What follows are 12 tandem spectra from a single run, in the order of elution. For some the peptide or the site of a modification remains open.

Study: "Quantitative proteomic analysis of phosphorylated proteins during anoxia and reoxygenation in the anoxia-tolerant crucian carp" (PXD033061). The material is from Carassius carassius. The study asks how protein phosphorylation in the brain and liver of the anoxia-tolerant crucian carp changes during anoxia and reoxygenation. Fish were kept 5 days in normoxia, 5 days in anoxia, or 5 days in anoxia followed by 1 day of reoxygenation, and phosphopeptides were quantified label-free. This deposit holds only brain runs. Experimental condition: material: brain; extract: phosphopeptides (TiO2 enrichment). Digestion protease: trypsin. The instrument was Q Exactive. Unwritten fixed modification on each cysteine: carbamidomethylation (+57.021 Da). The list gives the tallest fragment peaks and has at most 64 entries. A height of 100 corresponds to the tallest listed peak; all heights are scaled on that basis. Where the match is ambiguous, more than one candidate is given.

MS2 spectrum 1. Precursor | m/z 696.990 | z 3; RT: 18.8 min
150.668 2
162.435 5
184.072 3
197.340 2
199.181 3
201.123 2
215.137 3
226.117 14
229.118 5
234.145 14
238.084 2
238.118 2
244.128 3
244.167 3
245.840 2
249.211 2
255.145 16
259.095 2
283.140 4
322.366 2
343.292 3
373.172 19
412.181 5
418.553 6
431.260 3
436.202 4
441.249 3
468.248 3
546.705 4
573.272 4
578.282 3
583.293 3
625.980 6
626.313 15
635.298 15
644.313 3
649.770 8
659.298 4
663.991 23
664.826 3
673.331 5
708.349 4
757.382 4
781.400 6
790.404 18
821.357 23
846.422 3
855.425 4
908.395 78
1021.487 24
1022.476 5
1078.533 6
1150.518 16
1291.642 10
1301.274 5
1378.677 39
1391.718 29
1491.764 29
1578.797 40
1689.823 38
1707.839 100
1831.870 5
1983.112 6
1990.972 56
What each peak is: 234.15: y2 | 436.20: y4 | 573.27: y5 | 644.31: y6 | 757.38: y7 | 1078.53: y10 | 1291.64: y12 | 1378.68: y13 | 1491.76: y14 | 1578.80: y15 | 1707.84: y16 | 781.40: y15-17^2+ | 1689.82: y16-18 | 184.07: b3-98 | 283.14: b4-98 | 412.18: b5-98 | 663.99: prec-98^3+ | 201.12: internal SL | 229.12: internal VE
Match: GGS[Phospho]VESLSGRPHSLAHSDSK at M+1
Est. probability: 98%
Runners-up: nothing close
Explained intensity: 43%
Bonds covered: 11 of 19

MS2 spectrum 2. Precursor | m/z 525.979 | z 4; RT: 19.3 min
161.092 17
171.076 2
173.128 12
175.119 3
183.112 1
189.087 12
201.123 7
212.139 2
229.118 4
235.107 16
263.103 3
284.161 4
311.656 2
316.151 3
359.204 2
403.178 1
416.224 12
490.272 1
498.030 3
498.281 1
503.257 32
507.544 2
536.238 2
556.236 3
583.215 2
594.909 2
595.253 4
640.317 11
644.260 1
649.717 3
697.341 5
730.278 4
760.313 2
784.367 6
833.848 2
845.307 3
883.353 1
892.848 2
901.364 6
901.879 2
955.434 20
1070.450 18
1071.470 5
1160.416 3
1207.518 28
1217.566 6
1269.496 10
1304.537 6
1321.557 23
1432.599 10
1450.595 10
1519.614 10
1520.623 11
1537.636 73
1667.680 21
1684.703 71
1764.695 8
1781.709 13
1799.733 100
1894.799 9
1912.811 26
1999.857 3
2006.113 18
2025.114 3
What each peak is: 175.12: y1 | 359.20: y3 | 416.22: y4 | 503.26: y5 | 640.32: y6 | 697.34: y7 | 784.37: y8 | 955.43: y10 | 1207.52: y12 | 403.18: y12^3+ | 1321.56: y13 | 1450.60: y14 | 1537.64: y15 | 1684.70: y16 | 1799.73: y17 | 1912.81: y18 | 1999.86: y19 | 189.09: b2 | 311.66: y6-18^2+ | 595.25: y12-18^2+ | 1304.54: y13-17 | 1432.60: y14-18 | 1519.61: y15-18 | 1520.62: y15-17 | 760.31: y15-18^2+ | 833.85: y16-18^2+ | 1781.71: y17-18 | 1894.80: y18-18 | 171.08: b2-18 | 284.16: b3-18 | 1667.68: b16-18 | 161.09: a2 | 173.13: internal SI-28 | 183.11: internal SI-18 | 201.12: internal SI | 229.12: internal ID | 235.11: internal FS | 263.10: internal DF | 316.15: internal SID
Match: TSIDFSENHN[Deamidated]GNSGHSGPSR
Est. probability: 95%
Runners-up: nothing close
Explained intensity: 84%
Bonds covered: 16 of 19

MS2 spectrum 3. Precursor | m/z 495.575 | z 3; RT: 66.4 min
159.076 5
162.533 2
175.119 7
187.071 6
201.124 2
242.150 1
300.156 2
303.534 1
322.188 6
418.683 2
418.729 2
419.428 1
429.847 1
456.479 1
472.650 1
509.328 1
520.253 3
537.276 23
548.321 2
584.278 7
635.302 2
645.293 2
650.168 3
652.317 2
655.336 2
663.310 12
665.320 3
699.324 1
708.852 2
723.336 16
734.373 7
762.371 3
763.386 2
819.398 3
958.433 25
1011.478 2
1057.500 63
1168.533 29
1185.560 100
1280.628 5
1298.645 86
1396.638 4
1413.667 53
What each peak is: -
Match: no confident match

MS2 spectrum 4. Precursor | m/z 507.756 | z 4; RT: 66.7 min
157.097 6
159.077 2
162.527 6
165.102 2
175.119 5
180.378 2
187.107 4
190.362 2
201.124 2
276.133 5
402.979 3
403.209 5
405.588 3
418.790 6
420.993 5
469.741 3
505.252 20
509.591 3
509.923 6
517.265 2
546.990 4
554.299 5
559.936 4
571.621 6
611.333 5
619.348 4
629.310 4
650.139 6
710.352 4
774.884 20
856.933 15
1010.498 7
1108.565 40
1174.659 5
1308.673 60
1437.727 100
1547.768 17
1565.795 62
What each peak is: 175.12: y1 | 403.21: y3 | 629.31: y5 | 505.25: y8^2+ | 1108.57: y9 | 611.33: y10^2+ | 1308.67: y11 | 1437.73: y12 | 1565.80: y13 | 856.93: y14^2+ | 571.62: y14^3+ | 157.10: b2 | 710.35: y12-18^2+ | 1547.77: y13-18 | 774.88: y13-17^2+ | 159.08: internal SA | 187.11: internal VS | 201.12: internal SL | 276.13: internal FQ
Match: GVSAFQESLVSHRPEMPR at M+1
Est. probability: 90%
Runners-up: nothing close
Explained intensity: 83%
Bonds covered: 11 of 17

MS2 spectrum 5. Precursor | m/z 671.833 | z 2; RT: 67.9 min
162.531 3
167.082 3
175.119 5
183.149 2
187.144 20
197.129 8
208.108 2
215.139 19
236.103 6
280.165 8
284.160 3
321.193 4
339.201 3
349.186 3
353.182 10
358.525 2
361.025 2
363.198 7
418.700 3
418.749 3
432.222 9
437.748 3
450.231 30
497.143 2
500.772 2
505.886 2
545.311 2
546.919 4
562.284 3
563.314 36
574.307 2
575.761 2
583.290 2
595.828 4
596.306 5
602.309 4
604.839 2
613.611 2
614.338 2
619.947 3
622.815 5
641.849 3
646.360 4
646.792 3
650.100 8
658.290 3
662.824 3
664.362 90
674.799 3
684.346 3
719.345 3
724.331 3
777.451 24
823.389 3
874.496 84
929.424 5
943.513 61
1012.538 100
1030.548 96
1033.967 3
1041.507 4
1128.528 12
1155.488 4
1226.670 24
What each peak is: 175.12: y1 | 363.20: y3 | 450.23: y4 | 563.31: y5 | 664.36: y6 | 777.45: y7 | 874.50: y8 | 1041.51: y9 | 1128.53: y10 | 215.14: b2 | 432.22: y4-18 | 943.51: y9-98 | 1030.55: y10-98 | 197.13: b2-18 | 284.16: b3-18 | 187.14: a2 | 662.82: prec-18^2+
Match: LTSS[Phospho]PITLSTSR
Est. probability: 98%
Runners-up: nothing close
Explained intensity: 65%
Bonds covered: 9 of 11
Cleavage: one end was not made by the enzyme

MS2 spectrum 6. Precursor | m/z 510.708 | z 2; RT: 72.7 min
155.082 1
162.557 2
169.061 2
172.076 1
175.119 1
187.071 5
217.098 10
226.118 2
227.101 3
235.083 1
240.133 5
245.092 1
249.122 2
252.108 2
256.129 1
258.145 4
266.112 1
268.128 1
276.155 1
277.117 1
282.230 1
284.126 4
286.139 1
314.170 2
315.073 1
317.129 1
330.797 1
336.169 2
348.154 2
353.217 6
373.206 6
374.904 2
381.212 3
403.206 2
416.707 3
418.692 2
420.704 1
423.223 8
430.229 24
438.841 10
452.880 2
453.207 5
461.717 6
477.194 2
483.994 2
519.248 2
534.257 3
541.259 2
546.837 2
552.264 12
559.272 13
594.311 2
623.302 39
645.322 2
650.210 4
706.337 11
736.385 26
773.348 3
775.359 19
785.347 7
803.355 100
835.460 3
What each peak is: 276.16: y2 | 373.21: y3 | 430.23: y4 | 559.27: y5 | 706.34: y6 | 315.07: b2 | 258.15: y2-18 | 541.26: y5-18 | 775.36: y7-98 | 217.10: b2-98 | 461.72: prec-98^2+ | 266.11: internal EGP-18 | 284.13: internal EGP
Match: FS[Phospho]FEGPEK
Est. probability: 99%
Runners-up: nothing close
Explained intensity: 26%
Bonds covered: 5 of 7
Cleavage: one end was not made by the enzyme

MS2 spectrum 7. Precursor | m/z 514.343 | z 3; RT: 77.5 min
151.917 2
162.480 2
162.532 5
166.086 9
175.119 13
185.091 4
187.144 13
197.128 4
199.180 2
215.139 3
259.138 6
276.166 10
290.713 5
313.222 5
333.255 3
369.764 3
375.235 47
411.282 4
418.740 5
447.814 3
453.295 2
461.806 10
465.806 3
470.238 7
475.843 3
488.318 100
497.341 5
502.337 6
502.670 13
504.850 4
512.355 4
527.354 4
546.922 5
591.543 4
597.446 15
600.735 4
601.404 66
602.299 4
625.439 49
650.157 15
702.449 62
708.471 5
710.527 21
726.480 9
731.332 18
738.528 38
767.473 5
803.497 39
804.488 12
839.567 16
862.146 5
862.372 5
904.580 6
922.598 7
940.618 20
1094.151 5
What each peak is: 175.12: y1 | 276.17: y2 | 375.24: y3 | 488.32: y4 | 601.40: y5 | 702.45: y6 | 803.50: y7 | 512.36: b5 | 625.44: b6 | 313.22: b6^2+ | 738.53: b7 | 369.76: b7^2+ | 839.57: b8 | 940.62: b9 | 527.35: b10^2+ | 259.14: y2-17 | 411.28: b8-18^2+ | 461.81: b9-18^2+ | 597.45: a6 | 710.53: a7 | 187.14: internal LT-28 | 197.13: internal LT-18 | 215.14: internal LT
Match: K[Methyl]LKGAILTTLLVTR
Est. probability: 45%
Runners-up: KLK[Methyl]GAILTTLLVTR, 45%

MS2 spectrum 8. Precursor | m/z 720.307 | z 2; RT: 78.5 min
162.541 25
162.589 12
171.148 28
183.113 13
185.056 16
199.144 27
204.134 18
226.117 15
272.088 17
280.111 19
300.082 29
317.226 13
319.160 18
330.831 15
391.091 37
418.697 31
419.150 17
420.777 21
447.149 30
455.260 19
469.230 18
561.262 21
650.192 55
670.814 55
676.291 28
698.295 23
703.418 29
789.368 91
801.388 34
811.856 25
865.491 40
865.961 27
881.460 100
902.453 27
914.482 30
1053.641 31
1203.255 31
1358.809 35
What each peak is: 204.13: y2 | 319.16: y3 | 561.26: y6 | 676.29: y7 | 789.37: y8 | 902.45: y9 | 391.09: b3
Match: DDCFILDNGAN[Deamidated]GK
Est. probability: 95%
Runners-up: DDCFILDN[Deamidated]GANGK, 5%
Explained intensity: 21%
Bonds covered: 7 of 12

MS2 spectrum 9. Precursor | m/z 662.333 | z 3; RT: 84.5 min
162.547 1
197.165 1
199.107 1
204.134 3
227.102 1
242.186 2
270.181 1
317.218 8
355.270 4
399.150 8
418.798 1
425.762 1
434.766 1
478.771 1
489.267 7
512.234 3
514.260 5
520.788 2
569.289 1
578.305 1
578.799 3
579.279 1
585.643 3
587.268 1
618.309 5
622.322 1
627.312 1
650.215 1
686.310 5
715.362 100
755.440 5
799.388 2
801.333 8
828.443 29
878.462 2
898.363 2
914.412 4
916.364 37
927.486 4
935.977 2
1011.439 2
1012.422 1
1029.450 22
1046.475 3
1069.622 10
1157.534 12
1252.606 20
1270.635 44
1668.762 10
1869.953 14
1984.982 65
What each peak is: 204.13: y2 | 317.22: y3 | 489.27: y5 | 618.31: y6 | 715.36: y7 | 828.44: y8 | 478.77: y9^2+ | 1069.62: y10 | 585.64: y16^3+ | 1869.95: y17 | 801.33: b7 | 916.36: b8 | 1029.45: b9 | 1157.53: b10 | 579.28: b10^2+ | 1270.64: b11 | 1668.76: b15 | 898.36: b8-18 | 1011.44: b9-18 | 1012.42: b9-17 | 1252.61: b11-18 | 627.31: b11-17^2+ | 1984.98: prec | 199.11: internal PE-28 | 227.10: internal PE | 242.19: internal LK | 355.27: internal LKL | 399.15: internal PEGD | 512.23: internal PEGDL | 514.26: internal DLRE
Match: DN[Deamidated]GDLREDLKLPEGDLGK
Est. probability: 55%
Runners-up: nothing close

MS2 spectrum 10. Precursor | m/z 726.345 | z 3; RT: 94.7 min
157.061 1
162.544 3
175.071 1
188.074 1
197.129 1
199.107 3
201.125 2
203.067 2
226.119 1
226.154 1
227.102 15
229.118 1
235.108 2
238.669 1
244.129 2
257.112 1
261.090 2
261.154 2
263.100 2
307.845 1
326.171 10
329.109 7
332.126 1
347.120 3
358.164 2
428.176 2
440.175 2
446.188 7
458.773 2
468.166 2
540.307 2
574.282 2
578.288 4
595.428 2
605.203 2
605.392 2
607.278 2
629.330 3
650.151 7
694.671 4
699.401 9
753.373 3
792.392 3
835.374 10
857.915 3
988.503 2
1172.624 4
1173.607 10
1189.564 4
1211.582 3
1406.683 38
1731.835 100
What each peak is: 261.15: y2 | 699.40: y6 | 1406.68: y13 | 753.37: y14^2+ | 1731.84: y16 | 203.07: b2 | 347.12: b4 | 446.19: b5 | 244.13: y2-17 | 857.92: y16-17^2+ | 329.11: b4-18 | 428.18: b5-18 | 175.07: a2 | 197.13: internal VP | 199.11: internal TP | 201.13: internal EV-28 | 227.10: internal PE | 229.12: internal EV | 326.17: internal VPE
Match: SDSGVPEVPVSADDTPEVLNK with a sodium ion in place of a proton (+21.982 Da) (unlocalised)
Est. probability: 40%
Runners-up: nothing close

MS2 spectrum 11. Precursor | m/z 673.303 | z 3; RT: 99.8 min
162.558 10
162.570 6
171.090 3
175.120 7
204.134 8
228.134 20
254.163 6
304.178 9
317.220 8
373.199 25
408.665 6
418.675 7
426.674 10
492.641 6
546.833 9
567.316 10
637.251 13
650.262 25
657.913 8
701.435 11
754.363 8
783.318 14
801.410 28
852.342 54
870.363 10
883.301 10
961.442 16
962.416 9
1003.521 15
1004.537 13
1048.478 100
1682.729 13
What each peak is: 204.13: y2 | 317.22: y3 | 567.32: y5 | 801.41: y7 | 961.44: y8 | 1048.48: y9 | 304.18: b2 | 783.32: b6 | 870.36: b7 | 373.20: b3-98 | 637.25: b5-18 | 852.34: b7-18 | 426.67: b7-18^2+
Match: RFS[Phospho]PSQSVSCSFSYLGK at M+1
Est. probability: 98%
Runners-up: nothing close
Explained intensity: 61%
Bonds covered: 9 of 16

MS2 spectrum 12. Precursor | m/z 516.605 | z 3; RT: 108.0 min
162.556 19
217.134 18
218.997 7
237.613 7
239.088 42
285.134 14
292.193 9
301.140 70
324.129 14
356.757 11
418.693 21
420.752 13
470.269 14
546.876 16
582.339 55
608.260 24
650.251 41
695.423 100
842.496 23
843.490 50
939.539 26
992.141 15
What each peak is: 582.34: y4 | 695.42: y5 | 842.50: y6 | 939.54: y7 | 470.27: y7^2+ | 285.13: b2 | 608.26: b5 | 324.13: internal HAD
Match: FHADHPFLFFIR at M+1
Est. probability: 90%
Runners-up: nothing close
Explained intensity: 44%
Bonds covered: 5 of 11